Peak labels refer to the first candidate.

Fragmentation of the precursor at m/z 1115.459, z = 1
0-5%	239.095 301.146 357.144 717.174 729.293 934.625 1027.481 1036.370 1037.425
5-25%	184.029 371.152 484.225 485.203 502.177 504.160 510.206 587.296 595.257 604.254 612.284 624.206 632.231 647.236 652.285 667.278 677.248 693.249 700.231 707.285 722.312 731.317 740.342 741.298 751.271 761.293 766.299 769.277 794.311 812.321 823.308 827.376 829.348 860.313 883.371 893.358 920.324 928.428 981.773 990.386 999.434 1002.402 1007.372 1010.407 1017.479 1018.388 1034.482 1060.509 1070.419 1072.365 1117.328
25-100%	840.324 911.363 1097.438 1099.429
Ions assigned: 484.225 is y4+; 612.284 is y5+; 740.342 is y7+; 632.231 is b6+; 769.277 is b7+; 840.324 is b8+; 911.363 is b9+; 595.257 is y5-NH3+; 751.271 is b7-H2O+; 823.308 is b8-NH3+; 893.358 is b9-H2O+; 741.298 is a7+; 812.321 is a8+; 883.371 is a9+; 1097.438 is p-H2O+
Hits:
* EMDGAQHAAW (prob. 0.99)
PTMs: none | Formula: C47H66N14O16S | Explained intensity: 49% | Bond coverage: 6 of 9 | Precursor neutral mass: 1114.452 Da | Order not fixed by the main ion series: E1-D3, G4-A5

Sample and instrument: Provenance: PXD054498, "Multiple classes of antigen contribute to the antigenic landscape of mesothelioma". The biological source of the sample is Homo sapiens. No protease was added before measurement. Mass spectrometer used: Bruker Daltonics timsTOF series.